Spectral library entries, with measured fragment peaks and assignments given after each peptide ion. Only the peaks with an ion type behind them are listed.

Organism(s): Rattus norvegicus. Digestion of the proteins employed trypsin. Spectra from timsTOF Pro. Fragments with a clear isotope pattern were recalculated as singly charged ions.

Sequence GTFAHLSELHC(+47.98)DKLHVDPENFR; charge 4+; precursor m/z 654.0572
```text
251.149  6.9 (int. HL)
322.187  9.2 (y2)
356.173  5.2 (int. FAH)
486.241  8.1 (a5)
507.248  7.7 (y8^2)
514.234  8.1 (b5)
577.770  14.8 (y19^4)
651.302  8.4 (b17^3)
662.324  100.0 (y5)
744.326  6.1 (b13^2)
777.350  47.4 (y6)
825.387  10.6 (b8-H2O)
843.401  10.4 (b8)
876.419  24.4 (y7)
967.452  6.9 (b17-H2O^2)
1093.533  5.2 (b10)
1228.070  18.6 (y20^2)
1254.653  22.4 (y10)
1359.550  10.2 (b12)
1369.677  10.6 (y11)
1520.670  32.6 (y12)
1600.744  12.5 (b14)
1657.736  17.9 (y13)
1709.800  19.1 (a15)
1737.786  16.2 (b15)
1808.866  13.3 (a16)
1836.857  7.7 (b16)
1986.892  5.0 (y16)
2099.981  9.3 (y17)
2237.035  22.5 (y18)
2308.069  25.2 (y19)
2455.134  10.9 (y20)
2613.205  66.6 (parent)
```
Estimated confidence: very likely